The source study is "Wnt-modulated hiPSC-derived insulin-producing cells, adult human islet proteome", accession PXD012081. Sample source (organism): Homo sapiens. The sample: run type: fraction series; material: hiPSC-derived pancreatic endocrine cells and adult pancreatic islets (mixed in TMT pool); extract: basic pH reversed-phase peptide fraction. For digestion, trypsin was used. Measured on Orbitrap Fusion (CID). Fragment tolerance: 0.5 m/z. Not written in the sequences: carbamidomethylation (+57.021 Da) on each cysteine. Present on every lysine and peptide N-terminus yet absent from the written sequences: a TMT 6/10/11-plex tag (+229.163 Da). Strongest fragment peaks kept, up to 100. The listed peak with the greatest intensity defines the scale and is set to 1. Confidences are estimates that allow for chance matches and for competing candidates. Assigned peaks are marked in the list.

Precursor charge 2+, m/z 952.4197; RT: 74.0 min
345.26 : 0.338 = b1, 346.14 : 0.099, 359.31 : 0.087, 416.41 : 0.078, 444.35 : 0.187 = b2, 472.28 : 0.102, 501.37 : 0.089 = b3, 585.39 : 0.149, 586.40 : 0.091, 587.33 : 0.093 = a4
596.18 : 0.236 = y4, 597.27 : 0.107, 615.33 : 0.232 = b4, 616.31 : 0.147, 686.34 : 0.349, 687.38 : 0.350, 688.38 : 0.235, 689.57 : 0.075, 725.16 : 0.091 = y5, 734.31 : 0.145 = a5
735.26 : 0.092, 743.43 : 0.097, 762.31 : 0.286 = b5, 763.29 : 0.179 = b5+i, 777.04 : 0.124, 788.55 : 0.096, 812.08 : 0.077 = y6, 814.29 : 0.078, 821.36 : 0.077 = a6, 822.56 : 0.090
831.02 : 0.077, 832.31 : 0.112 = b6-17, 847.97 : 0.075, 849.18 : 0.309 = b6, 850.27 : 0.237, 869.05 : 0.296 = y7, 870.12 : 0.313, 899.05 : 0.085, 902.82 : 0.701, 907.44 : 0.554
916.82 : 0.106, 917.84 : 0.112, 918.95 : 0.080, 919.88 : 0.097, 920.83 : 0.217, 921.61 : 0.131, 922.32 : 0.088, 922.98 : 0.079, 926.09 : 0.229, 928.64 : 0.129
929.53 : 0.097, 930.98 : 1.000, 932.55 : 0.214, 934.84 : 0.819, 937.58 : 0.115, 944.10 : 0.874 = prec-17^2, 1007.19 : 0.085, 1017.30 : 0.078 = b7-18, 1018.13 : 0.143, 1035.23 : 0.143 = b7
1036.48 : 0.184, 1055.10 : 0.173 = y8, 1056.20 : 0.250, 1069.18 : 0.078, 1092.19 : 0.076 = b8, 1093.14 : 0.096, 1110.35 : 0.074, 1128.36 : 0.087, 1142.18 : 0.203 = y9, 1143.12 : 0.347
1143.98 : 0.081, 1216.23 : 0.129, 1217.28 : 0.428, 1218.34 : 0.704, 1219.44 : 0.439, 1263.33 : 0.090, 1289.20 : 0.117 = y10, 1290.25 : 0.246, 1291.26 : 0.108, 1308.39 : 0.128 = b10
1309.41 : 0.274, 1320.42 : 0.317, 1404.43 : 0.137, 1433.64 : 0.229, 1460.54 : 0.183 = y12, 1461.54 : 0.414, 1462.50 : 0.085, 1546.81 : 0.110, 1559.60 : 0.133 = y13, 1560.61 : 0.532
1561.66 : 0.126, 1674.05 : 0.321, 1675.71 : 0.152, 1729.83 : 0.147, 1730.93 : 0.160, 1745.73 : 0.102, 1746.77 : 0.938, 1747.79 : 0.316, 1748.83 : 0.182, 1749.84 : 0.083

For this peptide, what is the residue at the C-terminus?
Arginine (R)

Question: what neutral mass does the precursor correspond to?
It comes to 1902.825 Da, via (m/z − 1.00728) × 2.

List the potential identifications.
DVGNFSWGSECCTR, 99%

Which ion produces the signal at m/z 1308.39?
m/z 1308.39 represents b10, namely the first 10 residues (DVGNFSWGSE), charge 1+.

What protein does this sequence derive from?
Small ribosomal subunit protein eS8 (RPS8, P62241), residues 61 to 74.

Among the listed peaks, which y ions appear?
y4, y5, y6, y7, y8, y9, y10, y12 and y13.

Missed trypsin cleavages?
Zero missed sites.